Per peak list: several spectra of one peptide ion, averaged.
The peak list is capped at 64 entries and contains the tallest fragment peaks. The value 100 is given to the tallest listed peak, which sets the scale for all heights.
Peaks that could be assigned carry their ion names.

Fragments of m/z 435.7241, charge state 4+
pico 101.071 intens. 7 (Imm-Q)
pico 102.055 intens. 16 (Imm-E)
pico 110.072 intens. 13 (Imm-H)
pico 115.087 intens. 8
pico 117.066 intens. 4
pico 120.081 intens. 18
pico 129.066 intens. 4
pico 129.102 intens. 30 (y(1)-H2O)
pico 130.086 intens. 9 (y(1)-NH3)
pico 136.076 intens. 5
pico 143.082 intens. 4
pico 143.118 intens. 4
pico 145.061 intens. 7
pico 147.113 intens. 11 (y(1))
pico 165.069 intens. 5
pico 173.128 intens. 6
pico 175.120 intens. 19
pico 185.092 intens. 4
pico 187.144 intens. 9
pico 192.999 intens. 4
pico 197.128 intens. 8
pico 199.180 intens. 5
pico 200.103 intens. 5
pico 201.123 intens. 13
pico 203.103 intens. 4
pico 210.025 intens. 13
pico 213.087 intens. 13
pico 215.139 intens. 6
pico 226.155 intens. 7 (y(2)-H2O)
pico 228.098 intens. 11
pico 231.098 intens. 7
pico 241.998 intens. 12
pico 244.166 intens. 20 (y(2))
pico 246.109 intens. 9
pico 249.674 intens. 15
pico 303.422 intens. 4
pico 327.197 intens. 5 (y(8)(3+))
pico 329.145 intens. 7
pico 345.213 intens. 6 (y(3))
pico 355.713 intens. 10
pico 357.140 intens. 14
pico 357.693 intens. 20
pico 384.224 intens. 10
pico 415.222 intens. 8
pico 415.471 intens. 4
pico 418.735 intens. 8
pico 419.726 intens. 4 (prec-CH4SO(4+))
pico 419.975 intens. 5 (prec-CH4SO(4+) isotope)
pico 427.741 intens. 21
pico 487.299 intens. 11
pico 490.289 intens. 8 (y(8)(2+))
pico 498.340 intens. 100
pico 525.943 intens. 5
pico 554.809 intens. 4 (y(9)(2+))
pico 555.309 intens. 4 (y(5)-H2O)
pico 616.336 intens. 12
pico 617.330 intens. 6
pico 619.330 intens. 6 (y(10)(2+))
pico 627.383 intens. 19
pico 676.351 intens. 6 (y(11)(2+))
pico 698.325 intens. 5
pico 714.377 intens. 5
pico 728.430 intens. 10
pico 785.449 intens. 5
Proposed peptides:
- M[+15.9949]QLNEELRHEVTPK, 0.90
Chemical formula: C73H122N22O25S
Calculated monoisotopic mass: 1738.8672 Da
Backbone bonds with an ion: 7 of 13
Protein match: ATP-dependent protease ATPase subunit HslU (hslU, P0A6H5)
Position in protein: 38-51
Organism: Escherichia coli

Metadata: Sample organism: Escherichia coli. Fragmentation: HCD.